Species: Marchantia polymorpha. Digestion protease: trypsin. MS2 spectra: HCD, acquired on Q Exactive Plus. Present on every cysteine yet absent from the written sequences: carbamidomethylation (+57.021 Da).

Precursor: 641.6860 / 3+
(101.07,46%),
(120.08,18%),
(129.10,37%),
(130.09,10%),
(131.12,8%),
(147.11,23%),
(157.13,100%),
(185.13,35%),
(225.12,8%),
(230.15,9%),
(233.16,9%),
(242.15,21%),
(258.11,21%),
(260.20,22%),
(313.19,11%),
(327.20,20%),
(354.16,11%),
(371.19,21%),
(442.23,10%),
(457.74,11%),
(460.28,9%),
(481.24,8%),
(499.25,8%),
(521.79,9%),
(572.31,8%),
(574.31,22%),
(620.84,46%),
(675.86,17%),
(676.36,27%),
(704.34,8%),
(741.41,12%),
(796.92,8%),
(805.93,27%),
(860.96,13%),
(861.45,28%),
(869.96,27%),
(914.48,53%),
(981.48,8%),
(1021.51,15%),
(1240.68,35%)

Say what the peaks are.
a2 (157.13), y8 (914.48), y11^2 (620.84), Q immonium (101.07), y1-18 (129.10), b2 (185.13), y11 (1240.68), y15-17^2 (861.45), y12-17^2 (676.36), y14^2 (805.93), y15^2 (869.96), y1 (147.11), y2 (260.20), internal LQE (371.19), internal QE (258.11), internal LQ (242.15), internal PTK (327.20), y12-18^2 (675.86), y15-18^2 (860.96), y13^2 (741.41), b3 (313.19), y8^2 (457.74), y1-17 (130.09), b4 (442.23), internal TK (230.15), y4 (460.28), y9^2 (521.79), y6 (704.34), y14-18^2 (796.92), internal QELQ (499.25)

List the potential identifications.
ALQELQPTKPLEDAEIK, probability 0.99

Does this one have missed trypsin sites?
Count: 0.

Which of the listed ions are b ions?
b2, b3 and b4.

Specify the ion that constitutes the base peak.
Peak m/z 157.13 -> a2: the first 2 residues (AL), charge 1+, minus CO.